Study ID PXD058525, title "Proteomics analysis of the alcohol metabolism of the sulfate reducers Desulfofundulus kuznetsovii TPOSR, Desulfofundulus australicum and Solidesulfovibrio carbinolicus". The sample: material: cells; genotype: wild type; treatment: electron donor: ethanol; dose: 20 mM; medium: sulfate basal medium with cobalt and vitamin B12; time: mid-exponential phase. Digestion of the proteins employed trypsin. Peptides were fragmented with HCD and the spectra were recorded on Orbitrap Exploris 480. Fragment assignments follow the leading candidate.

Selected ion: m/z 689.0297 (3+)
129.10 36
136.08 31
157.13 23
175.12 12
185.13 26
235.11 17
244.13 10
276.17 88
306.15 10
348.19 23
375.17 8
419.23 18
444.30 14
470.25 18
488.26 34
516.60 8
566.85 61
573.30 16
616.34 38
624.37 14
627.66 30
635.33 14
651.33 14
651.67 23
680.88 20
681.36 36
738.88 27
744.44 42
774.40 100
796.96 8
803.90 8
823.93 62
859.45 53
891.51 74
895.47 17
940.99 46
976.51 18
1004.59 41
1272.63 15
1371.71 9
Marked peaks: imm. Y 136.08 | a2 157.13 | y1 175.12 | b2 185.13 | internal-AY 235.11 | y2 276.17 | internal-AYA 306.15 | b3 348.19 | b4 419.23 | y16^3 573.30 | y17^3 627.66 | y18^3 651.33 | y18^3 13C 651.67 | y12^2 681.36 | y13^2 738.88 | y14^2 774.40 | y15^2 823.93 | y16^2 859.45 | b17^2 895.47 | y17^2 940.99
Call: IAYAVADGKVQVSRTDDTR
P(correct): 99%
PTMs: none; Formula: C87H145N27O31; Monoisotopic mass: 2064.0600 Da; Precursor error: +3.5 ppm; Explained intensity: 58%; Bonds covered: 9 of 18; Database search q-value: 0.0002; Protein: Large ribosomal subunit protein uL6 (rplF, A0A4P6HSQ8); Position in protein: 41-59; Neutral mass: 2064.067 Da